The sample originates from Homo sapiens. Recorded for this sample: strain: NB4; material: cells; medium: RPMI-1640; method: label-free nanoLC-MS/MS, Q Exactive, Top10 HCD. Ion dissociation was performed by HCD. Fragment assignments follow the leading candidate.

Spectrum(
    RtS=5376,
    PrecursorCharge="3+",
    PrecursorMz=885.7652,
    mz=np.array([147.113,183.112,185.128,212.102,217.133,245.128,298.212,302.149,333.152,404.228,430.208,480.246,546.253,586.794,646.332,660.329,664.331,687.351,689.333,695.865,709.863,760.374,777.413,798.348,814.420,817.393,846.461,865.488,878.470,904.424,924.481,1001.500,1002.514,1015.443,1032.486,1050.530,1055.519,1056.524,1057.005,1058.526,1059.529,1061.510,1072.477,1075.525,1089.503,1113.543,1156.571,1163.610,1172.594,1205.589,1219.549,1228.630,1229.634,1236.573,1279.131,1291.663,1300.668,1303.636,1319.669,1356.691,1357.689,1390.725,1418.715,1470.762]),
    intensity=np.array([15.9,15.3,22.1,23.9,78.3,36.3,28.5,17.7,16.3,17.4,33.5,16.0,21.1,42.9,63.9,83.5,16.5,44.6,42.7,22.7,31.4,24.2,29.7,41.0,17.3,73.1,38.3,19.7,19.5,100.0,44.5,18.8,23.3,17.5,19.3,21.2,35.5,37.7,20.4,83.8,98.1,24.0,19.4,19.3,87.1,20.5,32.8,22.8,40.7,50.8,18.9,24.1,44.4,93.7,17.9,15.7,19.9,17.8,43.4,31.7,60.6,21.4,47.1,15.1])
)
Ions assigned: y1 +K = 147.113, y3 +WA = 404.228, y6 +GNN = 689.333, y7 +A = 760.374, y8 +G = 817.393, y9 +S = 904.424, y10 +Q = 1032.486, y11 +G = 1089.503, y12 +F = 1236.573, y22^2+ = 1205.589, y23^2+ +F = 1279.131, b2 +PF = 245.128, b3 +G = 302.149, b4 +Q = 430.208, b7 +IFR = 846.461, b10 +PDN = 1172.594, b10^2+ = 586.794, b11^2+ +F = 660.329, b12 +V = 1418.715, b12^2+ = 709.863, y11-NH3 = 1072.477, y12-NH3 = 1219.549, a2 = 217.133, a12 = 1390.725, int(FGQ) = 333.152
Top hit: PFGQIFRPDNFVFGQSGAGNNWAK picked at isotope +1, probability 90%
Elemental formula: C123H172N34O33 | Measured neutral mass: 2654.274 Da (M+1 peak) | Order not shown by the fragments: I5-R7, P8-N10, G19-N21, W22-A23